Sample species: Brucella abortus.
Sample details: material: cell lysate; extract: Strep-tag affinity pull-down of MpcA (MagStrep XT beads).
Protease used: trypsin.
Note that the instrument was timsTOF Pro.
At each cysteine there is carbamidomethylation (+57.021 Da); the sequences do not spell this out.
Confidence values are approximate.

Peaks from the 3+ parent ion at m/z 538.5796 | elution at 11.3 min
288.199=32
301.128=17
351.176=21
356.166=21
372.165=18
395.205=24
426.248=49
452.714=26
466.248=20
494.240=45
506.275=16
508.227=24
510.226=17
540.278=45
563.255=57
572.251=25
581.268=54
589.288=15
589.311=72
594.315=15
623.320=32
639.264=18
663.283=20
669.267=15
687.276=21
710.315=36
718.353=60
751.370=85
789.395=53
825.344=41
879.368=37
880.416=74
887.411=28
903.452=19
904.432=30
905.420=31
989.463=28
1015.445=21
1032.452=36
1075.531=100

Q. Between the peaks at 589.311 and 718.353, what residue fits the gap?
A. Gap of 129.042 observed, consistent with residue mass 129.043 for glutamate (E).

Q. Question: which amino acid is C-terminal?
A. Lysine [K].

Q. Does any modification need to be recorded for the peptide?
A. Yes. On the peptide: deamidation on N8.

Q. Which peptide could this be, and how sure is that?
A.
1. AHGDLSEN[Deamidated]AEYHAAK	99%

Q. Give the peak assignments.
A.
351.176,y6-NH3²⁺
395.205,y7²⁺
426.248,y4
452.714,y8²⁺
466.248,a5
494.240,b5
508.227,y9-H2O²⁺
563.255,b6-H2O
581.268,b6
589.311,y5
663.283,b12²⁺
710.315,b7
718.353,y6
789.395,y7
825.344,b8
879.368,b9-NH3
887.411,y8-NH3
904.432,y8
1015.445,y9-H2O

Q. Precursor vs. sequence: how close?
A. Computed m/z 538.5779, giving +3.2 ppm error.